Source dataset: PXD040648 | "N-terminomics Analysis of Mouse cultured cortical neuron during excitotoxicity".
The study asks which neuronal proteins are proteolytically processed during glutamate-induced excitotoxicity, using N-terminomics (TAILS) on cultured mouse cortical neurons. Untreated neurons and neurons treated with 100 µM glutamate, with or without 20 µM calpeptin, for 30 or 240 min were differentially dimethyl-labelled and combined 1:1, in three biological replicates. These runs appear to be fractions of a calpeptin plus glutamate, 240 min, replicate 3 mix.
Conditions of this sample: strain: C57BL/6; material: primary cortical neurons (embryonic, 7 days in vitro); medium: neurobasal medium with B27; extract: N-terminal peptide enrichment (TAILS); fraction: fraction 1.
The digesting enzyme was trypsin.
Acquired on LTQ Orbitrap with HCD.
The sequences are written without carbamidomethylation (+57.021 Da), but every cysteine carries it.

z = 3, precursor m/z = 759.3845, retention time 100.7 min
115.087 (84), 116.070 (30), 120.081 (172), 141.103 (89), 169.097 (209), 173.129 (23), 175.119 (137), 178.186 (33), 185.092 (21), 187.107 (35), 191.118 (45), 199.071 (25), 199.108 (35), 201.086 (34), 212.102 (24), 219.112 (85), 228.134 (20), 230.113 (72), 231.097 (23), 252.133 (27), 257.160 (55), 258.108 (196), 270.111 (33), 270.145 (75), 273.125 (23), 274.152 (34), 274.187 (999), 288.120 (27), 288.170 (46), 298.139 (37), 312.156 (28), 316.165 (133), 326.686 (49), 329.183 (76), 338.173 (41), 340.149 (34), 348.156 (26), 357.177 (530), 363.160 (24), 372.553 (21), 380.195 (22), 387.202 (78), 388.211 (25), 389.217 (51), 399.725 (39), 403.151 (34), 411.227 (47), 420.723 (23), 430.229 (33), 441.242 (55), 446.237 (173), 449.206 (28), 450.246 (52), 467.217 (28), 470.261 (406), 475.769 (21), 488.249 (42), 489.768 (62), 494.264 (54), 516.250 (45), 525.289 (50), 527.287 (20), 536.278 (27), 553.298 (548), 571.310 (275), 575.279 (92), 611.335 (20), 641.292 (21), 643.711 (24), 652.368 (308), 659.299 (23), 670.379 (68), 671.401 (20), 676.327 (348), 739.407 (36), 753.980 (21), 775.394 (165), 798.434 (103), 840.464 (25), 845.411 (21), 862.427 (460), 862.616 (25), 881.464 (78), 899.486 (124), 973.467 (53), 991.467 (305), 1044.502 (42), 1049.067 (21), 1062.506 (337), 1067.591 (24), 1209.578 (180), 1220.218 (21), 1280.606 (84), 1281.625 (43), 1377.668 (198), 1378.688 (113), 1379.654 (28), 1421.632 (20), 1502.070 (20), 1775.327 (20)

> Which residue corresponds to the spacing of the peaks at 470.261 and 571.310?
Spacing 101.049 -> threonine (T), residue mass 101.048.

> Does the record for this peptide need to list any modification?
Yes. To be listed: dimethylation on the N-terminus.

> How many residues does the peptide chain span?
Peptide length = 21 residues.

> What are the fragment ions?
{"115.087": "a1", "120.081": "F immonium", "141.103": "int PA-CO", "169.097": "int PA", "175.119": "y1", "187.107": "int SV", "191.118": "int AF-CO", "199.108": "int TP", "201.086": "int AE", "219.112": "int AF", "228.134": "int VQ", "230.113": "a2", "231.097": "int TE", "252.133": "int TPA-H2O", "257.160": "y2-NH3", "258.108": "b2", "270.111": "int AES-H2O", "270.145": "int TPA", "274.187": "y2", "288.120": "int AES", "316.165": "int PAF", "329.183": "a3", "340.149": "b3-NH3", "348.156": "int FAE", "357.177": "b3", "387.202": "int PAFA", "389.217": "y3", "430.229": "int TVQT", "446.237": "y4", "470.261": "b4", "553.298": "b5-H2O", "571.310": "b5", "575.279": "y5", "652.368": "b6-H2O", "659.299": "y6-NH3", "670.379": "b6", "676.327": "y6", "775.394": "y7", "798.434": "b7", "862.427": "y8", "881.464": "b8-H2O", "899.486": "b8", "973.467": "y9-H2O", "991.467": "y9", "1044.502": "y10-H2O", "1062.506": "y10", "1209.578": "y11", "1280.606": "y12", "1377.668": "y13"}

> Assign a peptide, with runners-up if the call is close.
[Dimethyl]-NDVITVQTPAFAESVTEGDVR [fairly high, 90%]

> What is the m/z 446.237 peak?
It is y4 at m/z 446.237: the last 4 residues (GDVR), charge 1+.

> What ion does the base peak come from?
m/z: 274.187 | Ion: y2 | Description: the last 2 residues (VR), charge 1+